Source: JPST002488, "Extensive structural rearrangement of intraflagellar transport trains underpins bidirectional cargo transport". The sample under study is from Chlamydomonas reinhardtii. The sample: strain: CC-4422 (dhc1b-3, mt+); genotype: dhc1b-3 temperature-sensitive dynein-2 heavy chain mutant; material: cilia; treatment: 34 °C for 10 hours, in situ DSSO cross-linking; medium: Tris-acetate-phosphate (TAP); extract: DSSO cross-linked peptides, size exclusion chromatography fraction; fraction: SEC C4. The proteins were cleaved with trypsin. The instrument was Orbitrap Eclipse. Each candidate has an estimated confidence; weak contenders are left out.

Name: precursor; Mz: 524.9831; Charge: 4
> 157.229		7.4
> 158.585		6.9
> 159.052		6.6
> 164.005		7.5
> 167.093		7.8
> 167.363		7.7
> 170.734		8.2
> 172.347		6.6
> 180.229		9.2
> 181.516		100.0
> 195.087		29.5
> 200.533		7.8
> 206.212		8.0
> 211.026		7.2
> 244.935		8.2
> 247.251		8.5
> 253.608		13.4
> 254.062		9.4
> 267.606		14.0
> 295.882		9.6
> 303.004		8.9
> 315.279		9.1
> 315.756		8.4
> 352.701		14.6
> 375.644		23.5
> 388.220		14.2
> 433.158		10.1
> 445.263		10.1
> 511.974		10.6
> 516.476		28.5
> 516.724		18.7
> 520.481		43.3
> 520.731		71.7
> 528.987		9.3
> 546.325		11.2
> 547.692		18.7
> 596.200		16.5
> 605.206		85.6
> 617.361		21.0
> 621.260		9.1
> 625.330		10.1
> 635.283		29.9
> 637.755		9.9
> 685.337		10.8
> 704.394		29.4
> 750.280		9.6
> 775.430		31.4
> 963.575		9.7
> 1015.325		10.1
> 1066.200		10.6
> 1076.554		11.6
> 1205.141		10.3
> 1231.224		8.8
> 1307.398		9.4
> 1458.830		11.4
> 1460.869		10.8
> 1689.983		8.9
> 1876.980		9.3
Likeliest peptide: GHDSHTDDGGDDLASAKEAAK
ID confidence: 0.99
PTMs: none | Formula: C83H129N27O37 | Bonds covered: 10 of 20 | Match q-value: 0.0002 | Precursor neutral mass: 2095.903 Da
Labelled peaks: 167.093 is a2; 195.087 is b2; 267.606 is b5++; 352.701 is y7++; 375.644 is b7++; 388.220 is y8++; 433.158 is b8++; 520.481 is precursor-H2O++++; 520.731 is precursor-NH3++++; 546.325 is y5; 547.692 is b11++; 596.200 is b12-H2O++; 605.206 is b12++; 617.361 is y6; 704.394 is y7; 750.280 is b7; 775.430 is y8